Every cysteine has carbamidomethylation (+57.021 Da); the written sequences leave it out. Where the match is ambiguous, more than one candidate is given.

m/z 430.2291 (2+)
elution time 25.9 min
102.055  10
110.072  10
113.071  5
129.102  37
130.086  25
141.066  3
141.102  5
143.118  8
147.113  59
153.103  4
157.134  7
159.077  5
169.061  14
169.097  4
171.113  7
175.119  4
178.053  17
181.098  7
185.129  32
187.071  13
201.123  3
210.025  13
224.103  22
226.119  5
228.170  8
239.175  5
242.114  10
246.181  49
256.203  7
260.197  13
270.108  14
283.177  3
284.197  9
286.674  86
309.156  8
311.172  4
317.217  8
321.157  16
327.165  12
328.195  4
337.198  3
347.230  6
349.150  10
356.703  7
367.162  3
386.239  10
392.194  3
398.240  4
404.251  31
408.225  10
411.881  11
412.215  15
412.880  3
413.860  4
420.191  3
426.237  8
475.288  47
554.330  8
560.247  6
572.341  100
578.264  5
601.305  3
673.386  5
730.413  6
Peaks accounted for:
- 102.055: a1
- 129.102: y1-H2O
- 130.086: y1-NH3
- 141.102: int PA-CO
- 147.113: y1
- 159.077: a2
- 169.061: b2-H2O
- 169.097: int PA
- 187.071: b2
- 201.123: int TV
- 226.119: int PAG
- 228.170: y2-H2O
- 246.181: y2
- 270.108: b3-H2O
- 286.674: y6++
- 327.165: int GTPA
- 328.195: y7-H2O++
- 337.198: y7++
- 347.230: y3
- 356.703: y8-H2O++
- 367.162: b4-H2O
- 386.239: y4-H2O
- 404.251: y4
- 426.237: int PAGTV
- 475.288: y5
- 554.330: y6-H2O
- 572.341: y6
- 673.386: y7
- 730.413: y8
Top hit: EGTPAGTVK
Estimated confidence: very strong, 99%
Molecular formula: C36H62N10O14; Monoisotopic mass: 858.4447 Da; Mass error: -1.2 ppm; Share of listed intensity explained: 66%; Bond coverage: 8 of 8; Order taken from the database: none

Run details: For digestion, trypsin was used. Instrument: Q Exactive; fragmentation: HCD.